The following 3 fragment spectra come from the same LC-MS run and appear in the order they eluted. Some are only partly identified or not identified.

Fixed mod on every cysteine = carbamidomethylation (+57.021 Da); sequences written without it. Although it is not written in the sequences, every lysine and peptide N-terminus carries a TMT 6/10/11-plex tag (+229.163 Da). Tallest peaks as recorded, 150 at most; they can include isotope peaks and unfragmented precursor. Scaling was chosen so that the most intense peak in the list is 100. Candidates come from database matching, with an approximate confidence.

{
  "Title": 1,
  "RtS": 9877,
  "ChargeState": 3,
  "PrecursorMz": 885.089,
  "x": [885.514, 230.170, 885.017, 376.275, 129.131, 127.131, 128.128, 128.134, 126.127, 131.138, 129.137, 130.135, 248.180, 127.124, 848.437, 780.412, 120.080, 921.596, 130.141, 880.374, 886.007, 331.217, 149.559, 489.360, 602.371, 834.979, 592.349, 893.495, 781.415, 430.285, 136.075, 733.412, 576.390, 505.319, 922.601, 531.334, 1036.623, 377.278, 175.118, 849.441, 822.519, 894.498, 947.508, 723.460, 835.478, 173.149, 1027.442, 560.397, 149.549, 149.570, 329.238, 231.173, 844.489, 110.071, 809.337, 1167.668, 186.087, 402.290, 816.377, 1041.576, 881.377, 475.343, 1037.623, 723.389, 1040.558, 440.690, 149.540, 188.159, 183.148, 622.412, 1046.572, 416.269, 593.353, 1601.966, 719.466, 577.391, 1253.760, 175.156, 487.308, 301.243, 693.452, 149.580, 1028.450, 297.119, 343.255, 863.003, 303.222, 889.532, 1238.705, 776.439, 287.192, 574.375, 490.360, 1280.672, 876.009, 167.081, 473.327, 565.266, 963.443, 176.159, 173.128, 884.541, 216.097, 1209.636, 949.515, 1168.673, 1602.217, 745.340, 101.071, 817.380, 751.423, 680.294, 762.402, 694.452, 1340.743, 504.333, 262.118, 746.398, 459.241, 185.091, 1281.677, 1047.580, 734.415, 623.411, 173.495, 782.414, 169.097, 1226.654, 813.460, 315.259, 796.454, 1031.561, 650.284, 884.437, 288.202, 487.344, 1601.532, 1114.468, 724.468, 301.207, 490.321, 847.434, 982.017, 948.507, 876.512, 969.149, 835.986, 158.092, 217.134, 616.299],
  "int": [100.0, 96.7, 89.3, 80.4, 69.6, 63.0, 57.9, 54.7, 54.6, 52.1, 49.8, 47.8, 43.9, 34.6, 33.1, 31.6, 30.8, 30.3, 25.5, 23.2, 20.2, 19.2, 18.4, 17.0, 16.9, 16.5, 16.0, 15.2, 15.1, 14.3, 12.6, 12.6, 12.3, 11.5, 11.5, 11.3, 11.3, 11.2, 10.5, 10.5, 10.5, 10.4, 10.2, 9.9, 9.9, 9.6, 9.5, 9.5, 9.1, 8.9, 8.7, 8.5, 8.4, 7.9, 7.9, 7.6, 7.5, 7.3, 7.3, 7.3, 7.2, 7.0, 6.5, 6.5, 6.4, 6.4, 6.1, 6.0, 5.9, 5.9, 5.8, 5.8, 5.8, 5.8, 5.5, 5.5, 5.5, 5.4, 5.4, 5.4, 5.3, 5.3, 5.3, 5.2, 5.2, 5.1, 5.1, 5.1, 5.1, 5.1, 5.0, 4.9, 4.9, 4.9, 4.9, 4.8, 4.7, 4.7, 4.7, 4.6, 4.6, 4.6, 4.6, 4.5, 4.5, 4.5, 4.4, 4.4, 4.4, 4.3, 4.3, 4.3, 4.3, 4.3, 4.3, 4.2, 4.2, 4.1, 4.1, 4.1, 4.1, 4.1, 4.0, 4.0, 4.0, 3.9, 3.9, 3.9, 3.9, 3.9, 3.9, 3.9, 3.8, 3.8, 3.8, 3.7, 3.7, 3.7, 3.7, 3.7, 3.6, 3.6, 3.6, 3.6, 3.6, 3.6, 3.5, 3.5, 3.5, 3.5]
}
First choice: M(+15.99)GMDEAFSQGQANFLGMSEK picked at isotope +1
Estimated probability: 50%
Close rivals: MGM(+15.99)DEAFSQGQANFLGMSEK picked at isotope +1, 45%
Assignments (top candidate):
- 101.071: Imm-Q
- 120.080: Imm-F
- 126.127: reporter ion
- 127.124: reporter ion
- 127.131: reporter ion
- 128.128: reporter ion
- 128.134: reporter ion
- 129.131: reporter ion
- 129.137: reporter ion
- 130.135: reporter ion
- 130.141: reporter ion
- 131.138: reporter ion
- 230.170: whole tag
- 231.173: whole tag+i
- 376.275: y1
- 377.278: y1+i
- 487.308: y2-H2O
- 505.319: y2
- 565.266: b3
- 592.349: y3
- 593.353: y3+i
- 616.299: b4-CH4SO
- 680.294: b4
- 723.389: y4
- 745.340: b5-CH4SO
- 762.402: y5-H2O
- 780.412: y5
- 781.415: y5+i
- 782.414: y5+2i
- 809.337: b5
- 816.377: b6-CH4SO
- 817.380: b6-CH4SO+i
- 880.374: b6
- 881.377: b6+i
- 893.495: y6
- 894.498: y6+i
- 963.443: b7-CH4SO
- 1027.442: b7
- 1028.450: b7+i
- 1040.558: y7
- 1114.468: b8

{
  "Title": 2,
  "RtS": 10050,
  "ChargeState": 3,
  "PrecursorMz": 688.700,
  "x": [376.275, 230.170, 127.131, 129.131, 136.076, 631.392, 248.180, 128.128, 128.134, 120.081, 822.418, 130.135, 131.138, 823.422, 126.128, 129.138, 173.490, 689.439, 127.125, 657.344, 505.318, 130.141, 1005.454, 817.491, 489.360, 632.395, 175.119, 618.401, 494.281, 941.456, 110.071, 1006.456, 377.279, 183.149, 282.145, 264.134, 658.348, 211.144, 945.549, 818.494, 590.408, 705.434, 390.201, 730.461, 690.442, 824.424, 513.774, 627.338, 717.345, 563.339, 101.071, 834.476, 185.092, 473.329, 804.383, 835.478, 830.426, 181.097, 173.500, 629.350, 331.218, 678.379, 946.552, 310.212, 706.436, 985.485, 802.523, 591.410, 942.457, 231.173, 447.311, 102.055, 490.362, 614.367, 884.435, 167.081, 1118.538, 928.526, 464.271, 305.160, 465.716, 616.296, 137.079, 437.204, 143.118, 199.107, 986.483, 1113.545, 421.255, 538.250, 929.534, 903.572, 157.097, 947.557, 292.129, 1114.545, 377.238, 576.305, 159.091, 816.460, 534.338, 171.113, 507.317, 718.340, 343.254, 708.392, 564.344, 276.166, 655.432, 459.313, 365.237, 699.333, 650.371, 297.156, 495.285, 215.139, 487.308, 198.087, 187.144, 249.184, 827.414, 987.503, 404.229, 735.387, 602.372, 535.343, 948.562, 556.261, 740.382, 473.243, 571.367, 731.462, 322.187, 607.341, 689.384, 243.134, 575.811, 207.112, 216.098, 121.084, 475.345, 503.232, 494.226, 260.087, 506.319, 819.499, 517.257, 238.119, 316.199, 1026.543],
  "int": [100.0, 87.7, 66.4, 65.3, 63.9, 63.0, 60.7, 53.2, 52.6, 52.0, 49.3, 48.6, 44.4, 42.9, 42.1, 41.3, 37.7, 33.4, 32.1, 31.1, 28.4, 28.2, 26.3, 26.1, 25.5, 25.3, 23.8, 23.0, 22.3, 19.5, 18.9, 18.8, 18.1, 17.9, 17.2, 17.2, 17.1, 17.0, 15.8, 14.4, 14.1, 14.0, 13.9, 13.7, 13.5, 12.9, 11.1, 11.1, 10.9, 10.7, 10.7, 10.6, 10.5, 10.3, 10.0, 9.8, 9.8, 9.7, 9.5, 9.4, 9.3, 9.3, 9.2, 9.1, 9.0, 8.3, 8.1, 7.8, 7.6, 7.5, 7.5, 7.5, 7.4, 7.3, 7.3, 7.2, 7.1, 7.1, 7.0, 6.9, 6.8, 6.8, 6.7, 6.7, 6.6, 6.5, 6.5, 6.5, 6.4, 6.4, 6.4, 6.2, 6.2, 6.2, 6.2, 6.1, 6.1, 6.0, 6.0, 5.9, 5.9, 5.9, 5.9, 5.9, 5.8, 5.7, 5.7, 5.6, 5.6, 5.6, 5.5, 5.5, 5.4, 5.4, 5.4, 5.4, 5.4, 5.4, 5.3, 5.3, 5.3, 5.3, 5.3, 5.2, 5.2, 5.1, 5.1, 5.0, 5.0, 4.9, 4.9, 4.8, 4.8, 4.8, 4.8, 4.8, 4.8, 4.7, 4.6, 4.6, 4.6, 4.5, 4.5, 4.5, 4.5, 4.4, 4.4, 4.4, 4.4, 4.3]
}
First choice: TYYM(+15.99)SGGLQSVPIVFR picked at isotope +1
Estimated probability: 99%
PTMs: oxidation on M4; Monoisotopic mass: 2062.0760 Da; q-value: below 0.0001
Assignments:
- 101.071: Imm-Q
- 120.081: Imm-F
- 121.084: Imm-F+i
- 126.128: reporter ion
- 127.125: reporter ion
- 127.131: reporter ion
- 128.128: reporter ion
- 128.134: reporter ion
- 129.131: reporter ion
- 129.138: reporter ion
- 130.135: reporter ion
- 130.141: reporter ion
- 131.138: reporter ion
- 136.076: Imm-Y
- 137.079: Imm-Y+i
- 175.119: y1
- 230.170: whole tag
- 231.173: whole tag+i
- 305.160: y2-NH3
- 310.212: internal-VPI
- 316.199: y5²⁺
- 322.187: y2
- 331.218: b1
- 404.229: y3-NH3
- 421.255: y3
- 464.271: y8-H2O²⁺
- 494.281: b2
- 495.285: b2+i
- 534.338: y4
- 535.343: y4+i
- 614.367: y5-NH3
- 629.350: a3
- 631.392: y5
- 632.395: y5+i
- 657.344: b3
- 658.348: b3+i
- 730.461: y6
- 731.462: y6+i
- 740.382: b4-CH4SO
- 804.383: b4
- 817.491: y7
- 818.494: y7+i
- 819.499: y7+2i
- 827.414: b5-CH4SO
- 884.435: b6-CH4SO
- 928.526: y8-NH3
- 929.534: y8-NH3+i
- 941.456: b7-CH4SO
- 942.457: b7-CH4SO+i
- 945.549: y8
- 946.552: y8+i
- 947.557: y8+2i
- 948.562: y8+3i
- 1005.454: b7
- 1006.456: b7+i
- 1118.538: b8

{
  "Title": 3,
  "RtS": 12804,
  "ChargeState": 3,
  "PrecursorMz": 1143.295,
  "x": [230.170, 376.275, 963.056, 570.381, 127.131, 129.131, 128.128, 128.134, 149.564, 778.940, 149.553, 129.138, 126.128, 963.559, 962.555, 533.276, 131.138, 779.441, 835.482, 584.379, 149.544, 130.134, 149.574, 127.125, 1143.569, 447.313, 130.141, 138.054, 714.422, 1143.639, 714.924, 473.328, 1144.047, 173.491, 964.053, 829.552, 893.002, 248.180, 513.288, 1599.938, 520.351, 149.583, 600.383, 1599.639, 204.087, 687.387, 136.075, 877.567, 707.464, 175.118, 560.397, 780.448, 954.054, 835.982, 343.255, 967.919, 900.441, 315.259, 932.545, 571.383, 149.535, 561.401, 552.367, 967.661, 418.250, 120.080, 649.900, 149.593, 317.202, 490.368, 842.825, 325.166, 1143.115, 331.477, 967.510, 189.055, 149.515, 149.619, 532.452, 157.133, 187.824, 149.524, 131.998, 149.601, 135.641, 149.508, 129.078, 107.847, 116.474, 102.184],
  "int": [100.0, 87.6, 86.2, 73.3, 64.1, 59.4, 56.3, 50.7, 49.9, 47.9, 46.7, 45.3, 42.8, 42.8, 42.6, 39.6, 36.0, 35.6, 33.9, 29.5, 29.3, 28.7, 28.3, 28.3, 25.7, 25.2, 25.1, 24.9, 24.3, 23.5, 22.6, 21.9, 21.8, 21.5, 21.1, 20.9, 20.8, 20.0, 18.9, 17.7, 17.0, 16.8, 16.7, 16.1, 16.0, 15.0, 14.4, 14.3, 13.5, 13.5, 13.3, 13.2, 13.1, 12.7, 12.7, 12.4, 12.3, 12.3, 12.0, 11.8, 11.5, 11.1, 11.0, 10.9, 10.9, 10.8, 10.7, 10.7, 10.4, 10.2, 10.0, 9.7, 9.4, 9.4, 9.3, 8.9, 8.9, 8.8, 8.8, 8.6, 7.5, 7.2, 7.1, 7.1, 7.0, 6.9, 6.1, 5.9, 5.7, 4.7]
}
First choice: EKIPLQMEELN(+0.98)TSVYSNDGLFIAK
Estimated probability: 55%
Close rivals: EKIPLQMEELNTSVYSNDGLFIAK picked at isotope +1, 30%
Assignments (top candidate):
- 120.080: Imm-F
- 126.128: reporter ion
- 127.125: reporter ion
- 127.131: reporter ion
- 128.128: reporter ion
- 128.134: reporter ion
- 129.131: reporter ion
- 129.138: reporter ion
- 130.134: reporter ion
- 130.141: reporter ion
- 131.138: reporter ion
- 136.075: Imm-Y
- 230.170: whole tag
- 376.275: y1
- 447.313: y2
- 520.351: b5²⁺
- 560.397: y3
- 584.379: b6²⁺
- 649.900: b7²⁺
- 707.464: y4
- 714.422: b8²⁺
- 714.924: b8²⁺+i
- 778.940: b9²⁺
- 779.441: b9²⁺+i
- 829.552: b3
- 835.482: b10²⁺
- 835.982: b10²⁺+i
- 877.567: y6
- 893.002: b11²⁺

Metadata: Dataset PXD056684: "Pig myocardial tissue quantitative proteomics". The sample under study is from Sus scrofa domesticus. Experimental condition: strain: Large White; material: myocardial tissue. Protein cleavage by trypsin. Peptides were fragmented with HCD and the spectra were recorded on Orbitrap Fusion.